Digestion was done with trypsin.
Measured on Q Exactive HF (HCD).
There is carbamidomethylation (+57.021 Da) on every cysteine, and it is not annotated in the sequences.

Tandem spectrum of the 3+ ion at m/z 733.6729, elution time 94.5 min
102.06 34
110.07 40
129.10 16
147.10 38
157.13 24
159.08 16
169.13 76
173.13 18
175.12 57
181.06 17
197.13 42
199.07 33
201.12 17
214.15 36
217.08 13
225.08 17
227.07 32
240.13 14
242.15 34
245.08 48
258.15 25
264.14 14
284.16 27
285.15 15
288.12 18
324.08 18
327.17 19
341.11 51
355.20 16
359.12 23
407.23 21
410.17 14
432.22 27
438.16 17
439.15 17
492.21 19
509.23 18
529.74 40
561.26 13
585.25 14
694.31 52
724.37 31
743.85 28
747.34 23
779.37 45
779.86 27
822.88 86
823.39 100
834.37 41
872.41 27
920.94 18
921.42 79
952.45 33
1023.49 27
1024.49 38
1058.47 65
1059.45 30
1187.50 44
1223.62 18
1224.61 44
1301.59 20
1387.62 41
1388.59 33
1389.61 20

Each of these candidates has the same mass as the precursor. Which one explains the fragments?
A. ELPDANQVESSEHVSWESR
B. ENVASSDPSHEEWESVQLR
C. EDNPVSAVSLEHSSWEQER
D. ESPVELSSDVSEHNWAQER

Choice C (EDNPVSAVSLEHSSWEQER). Tally of matched b and y ions: 1 for A, 1 for B, 18 for C and 3 for D.

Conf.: 0.99
Peak labels: a1 102.06, Imm-H 110.07, internal SA 159.08, internal PV-CO 169.13, internal SL-CO 173.13, y1 175.12, internal PV 197.13, internal SL 201.12, a2 217.08, b2-H2O 227.07, internal VSA-H2O 240.13, b2 245.08, internal VSA 258.15, internal PVS 284.16, b3-H2O 341.11, internal PVSA 355.20, b3 359.12, y3 432.22, b4-H2O 438.16, b4-NH3 439.15, y8++ 529.74, y4 561.26, y9-H2O++ 585.25, y11++ 694.31, y12++ 743.85, y5 747.34, y13++ 779.37, y14++ 822.88, y14++ M+1 823.39, y6 834.37, y15++ 872.41, y16++ 920.94, y7 921.42, y8 1058.47, y9 1187.50, y11 1387.62